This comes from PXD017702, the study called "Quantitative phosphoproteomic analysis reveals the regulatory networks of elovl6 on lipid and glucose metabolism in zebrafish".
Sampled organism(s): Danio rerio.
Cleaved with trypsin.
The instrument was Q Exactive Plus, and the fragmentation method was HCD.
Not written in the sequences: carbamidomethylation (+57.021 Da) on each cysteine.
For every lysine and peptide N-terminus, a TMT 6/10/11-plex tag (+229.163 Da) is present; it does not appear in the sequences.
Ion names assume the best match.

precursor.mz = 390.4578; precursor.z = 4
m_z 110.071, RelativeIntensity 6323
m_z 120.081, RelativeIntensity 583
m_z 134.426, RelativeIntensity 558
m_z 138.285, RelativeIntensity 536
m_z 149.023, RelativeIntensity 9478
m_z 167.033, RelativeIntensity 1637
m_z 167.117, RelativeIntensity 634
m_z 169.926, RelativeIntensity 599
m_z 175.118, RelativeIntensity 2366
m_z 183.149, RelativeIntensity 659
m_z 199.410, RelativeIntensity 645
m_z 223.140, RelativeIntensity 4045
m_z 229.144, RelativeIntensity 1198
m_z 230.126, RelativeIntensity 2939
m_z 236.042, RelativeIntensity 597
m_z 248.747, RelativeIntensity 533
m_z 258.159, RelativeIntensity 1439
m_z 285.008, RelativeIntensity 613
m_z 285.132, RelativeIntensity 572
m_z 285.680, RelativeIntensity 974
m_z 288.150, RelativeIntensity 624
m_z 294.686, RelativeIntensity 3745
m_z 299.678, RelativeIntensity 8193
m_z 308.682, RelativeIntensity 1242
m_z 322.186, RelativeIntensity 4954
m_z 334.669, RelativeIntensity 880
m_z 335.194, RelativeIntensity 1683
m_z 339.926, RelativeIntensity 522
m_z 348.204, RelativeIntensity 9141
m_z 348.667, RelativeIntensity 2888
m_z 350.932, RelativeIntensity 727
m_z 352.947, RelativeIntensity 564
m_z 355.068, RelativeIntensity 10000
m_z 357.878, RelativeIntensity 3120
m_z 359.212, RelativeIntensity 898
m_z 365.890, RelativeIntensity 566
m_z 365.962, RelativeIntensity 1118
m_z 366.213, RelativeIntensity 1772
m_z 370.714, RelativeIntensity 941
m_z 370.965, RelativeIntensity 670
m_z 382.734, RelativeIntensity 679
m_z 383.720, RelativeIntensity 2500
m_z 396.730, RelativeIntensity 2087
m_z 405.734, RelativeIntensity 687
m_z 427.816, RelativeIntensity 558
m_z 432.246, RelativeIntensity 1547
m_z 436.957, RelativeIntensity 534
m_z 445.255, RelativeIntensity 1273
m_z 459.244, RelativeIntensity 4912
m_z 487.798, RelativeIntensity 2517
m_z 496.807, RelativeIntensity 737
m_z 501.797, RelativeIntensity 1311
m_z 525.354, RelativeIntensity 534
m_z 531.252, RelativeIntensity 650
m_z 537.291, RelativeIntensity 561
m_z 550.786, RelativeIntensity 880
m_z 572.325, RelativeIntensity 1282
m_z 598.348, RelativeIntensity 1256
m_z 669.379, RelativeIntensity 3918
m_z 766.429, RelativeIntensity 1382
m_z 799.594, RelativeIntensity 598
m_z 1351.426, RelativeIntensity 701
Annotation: 110.071: imm. H; 120.081: imm. F; 175.118: y1; 230.126: y3(2+); 258.159: b2(2+); 285.132: HF internal; 299.678: b3-H3PO4(2+); 322.186: y2; 335.194: y5(2+); 348.204: b4-H3PO4(2+); 348.667: b3(2+); 359.212: b1; 365.962: p-H3PO4(4+); 366.213: p-H3PO4(4+)+i; 383.720: y6(2+); 396.730: b5-H3PO4(2+); 432.246: y7(2+); 445.255: b6-H3PO4(2+); 459.244: y3; 501.797: b7-H3PO4(2+); 550.786: b7(2+); 572.325: y4; 598.348: b3-H3PO4; 669.379: y5; 766.429: y6
Possible sequences:
* ERT(ph)PPPLHFR 99%
Mass error: +0.1 ppm
Intensity explained: 55%
Bonds covered: 9 of 9
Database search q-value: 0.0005
Organism: Danio rerio
Residues the ladder does not order: none